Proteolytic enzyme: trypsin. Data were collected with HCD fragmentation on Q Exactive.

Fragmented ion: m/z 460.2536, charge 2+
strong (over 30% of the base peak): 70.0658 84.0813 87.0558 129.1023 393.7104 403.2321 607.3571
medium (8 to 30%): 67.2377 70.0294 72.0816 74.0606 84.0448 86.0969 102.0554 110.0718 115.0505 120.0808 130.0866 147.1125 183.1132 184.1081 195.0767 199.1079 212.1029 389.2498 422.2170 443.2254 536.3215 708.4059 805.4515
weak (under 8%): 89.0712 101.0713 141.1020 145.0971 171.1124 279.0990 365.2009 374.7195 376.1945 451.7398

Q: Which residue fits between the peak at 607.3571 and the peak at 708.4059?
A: The residue matching the gap of 101.0488 is threonine (T), residue mass 101.0477.

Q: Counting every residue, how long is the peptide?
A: Peptide length = 7 residues.

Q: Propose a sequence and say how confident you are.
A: NPTAFK(+114.04)K [0.99]

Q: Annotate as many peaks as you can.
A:
70.07 immonium P
74.06 immonium T
84.08 immonium K-NH3
87.06 a1
120.08 immonium F
129.10 y1-H2O
130.09 y1-NH3
147.11 y1
171.11 int. PT-CO
184.11 a2
195.08 b2-NH3
199.11 int. PT
212.10 b2
389.25 y2
403.23 y6 2+
451.74 precursor-NH3 2+
536.32 y3
607.36 y4
708.41 y5
805.45 y6

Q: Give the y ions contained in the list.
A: y1, y2, y3, y4, y5 and y6.

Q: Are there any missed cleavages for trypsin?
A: The peptide contains none.

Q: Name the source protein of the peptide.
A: Ubiquitin-conjugating enzyme E2 C (Ube2c, Q9D1C1), residues 158 to 164.

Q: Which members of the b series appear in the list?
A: b2.